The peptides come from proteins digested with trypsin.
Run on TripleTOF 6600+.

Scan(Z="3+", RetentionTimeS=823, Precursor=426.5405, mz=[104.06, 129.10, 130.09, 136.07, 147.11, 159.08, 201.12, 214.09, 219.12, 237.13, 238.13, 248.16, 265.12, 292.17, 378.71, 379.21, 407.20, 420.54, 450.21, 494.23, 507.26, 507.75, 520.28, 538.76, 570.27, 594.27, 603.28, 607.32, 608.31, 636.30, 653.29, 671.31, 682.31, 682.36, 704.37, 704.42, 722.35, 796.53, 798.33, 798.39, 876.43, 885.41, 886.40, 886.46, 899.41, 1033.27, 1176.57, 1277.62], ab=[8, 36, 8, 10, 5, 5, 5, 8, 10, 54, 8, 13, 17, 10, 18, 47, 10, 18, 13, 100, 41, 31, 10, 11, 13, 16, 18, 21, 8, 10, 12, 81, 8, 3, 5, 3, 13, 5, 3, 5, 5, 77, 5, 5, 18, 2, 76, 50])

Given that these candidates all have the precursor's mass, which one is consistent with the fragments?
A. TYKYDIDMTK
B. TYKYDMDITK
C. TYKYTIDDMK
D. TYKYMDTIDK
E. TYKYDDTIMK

Answer: A
Matching the b and y ions to the spectrum gives 13 for A, 9 for B, 6 for C, 6 for D and 8 for E.

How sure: 99%
Assignments: 147.11: y1; 248.16: y2; 379.21: y3; 494.23: y4; 607.32: y5; 722.35: y6; 885.41: y7; 507.26: y8(2+); 1176.57: y9; 265.12: b2; 671.31: b5; 899.41: b7; 450.21: b7(2+); 129.10: y1-18; 130.09: y1-17; 653.29: b5-18; 237.13: a2; 420.54: precursor-18(3+); 1277.62: precursor; 292.17: internal YK; 407.20: internal KYD; 520.28: internal KYDI; 104.06: M immonium; 136.07: Y immonium